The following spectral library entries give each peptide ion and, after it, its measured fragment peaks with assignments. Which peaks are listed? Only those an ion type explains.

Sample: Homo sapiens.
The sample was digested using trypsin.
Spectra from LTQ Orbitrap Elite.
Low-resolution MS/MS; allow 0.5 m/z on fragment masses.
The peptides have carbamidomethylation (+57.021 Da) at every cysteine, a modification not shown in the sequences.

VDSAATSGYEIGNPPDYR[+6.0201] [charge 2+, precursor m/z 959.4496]
653.28 [100.00] y5
1265.54 [40.31] b13
824.37 [29.59] y7
654.31 [28.61] y5 13C
1266.59 [20.02] b13 13C
1248.55 [17.27] b13-NH3
1247.50 [15.06] b13-H2O
937.47 [14.90] y8
344.20 [13.77] y2
767.39 [11.41] y6
1286.68 [10.05] y11
825.38 [8.94] y7 13C
1066.47 [8.60] y9
1076.42 [8.48] b11-H2O
1094.53 [8.42] b11
1373.71 [7.03] y12
1249.57 [6.48] b13-NH3 13C
1229.54 [6.31] y10
938.56 [5.94] y8 13C
768.50 [5.65] y6 13C
1095.57 [5.41] b11 13C
1133.48 [5.34] b12-H2O
1474.83 [4.28] y13
1287.62 [3.92] y11 13C
556.35 [3.90] y4
1374.72 [3.89] y12 13C
1151.45 [3.86] b12
459.27 [3.81] y3
1134.64 [3.37] b12-H2O 13C
835.29 [2.80] b9-NH3
1475.86 [2.76] y13 13C
1574.83 [2.48] b16
1212.58 [1.89] y10-NH3
1344.60 [1.67] b14-H2O
Assignment confidence: very strong

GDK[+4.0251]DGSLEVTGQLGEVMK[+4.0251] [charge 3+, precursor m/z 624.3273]
567.34 [100.00] y5
717.45 [92.33] y14-H2O++
865.53 [57.23] y8
861.19 [51.12] b17++
652.97 [45.14] b13++
680.48 [42.50] y6
503.84 [40.16] b10++
596.55 [35.60] b12++
966.49 [31.57] y9
644.01 [27.39] b13-H2O++
806.48 [25.90] b8
905.45 [25.05] b9
533.56 [24.43] y10++
484.21 [23.95] y9++
795.81 [23.79] b16++
808.55 [20.86] y7
568.41 [18.98] y5 13C
866.50 [18.31] y8 13C
587.35 [14.97] b12-H2O++
381.24 [12.26] y3
807.57 [11.23] b8 13C
746.04 [10.82] b15++
967.67 [10.58] y9 13C
287.14 [9.24] b3-H2O
453.30 [9.16] b9++
906.54 [8.47] b9 13C
1006.62 [8.18] b10
737.09 [7.63] b15-H2O++
282.12 [7.20] y2
1065.61 [5.31] y10
1047.70 [3.99] y10-H2O
Assignment confidence: very strong

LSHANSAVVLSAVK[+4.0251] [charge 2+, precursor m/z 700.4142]
600.72 [100.00] y12++
691.72 [32.57] prec-H2O++
991.65 [24.06] y10
1062.67 [21.86] y11
644.18 [21.58] y13++
877.53 [12.30] y9
591.45 [11.21] y12-H2O++
1063.61 [10.21] y11 13C
409.23 [8.62] b4
790.50 [8.56] y8
620.44 [8.11] y6
408.26 [7.00] y4
338.16 [6.82] b3
879.50 [6.54] b9
878.56 [6.50] y9 13C
719.43 [5.61] y7
780.44 [5.37] b8
521.36 [4.89] y5
523.21 [4.82] b5
1249.72 [3.61] b13
320.16 [3.47] b3-H2O
791.56 [3.33] y8 13C
880.46 [2.96] b9 13C
1061.65 [2.70] b11-H2O
410.33 [2.57] b4 13C
781.35 [2.01] b8 13C
1250.67 [1.84] b13 13C
1132.58 [1.74] b12-H2O
1079.67 [1.68] b11
1133.48 [1.42] b12-H2O 13C
Assignment confidence: very strong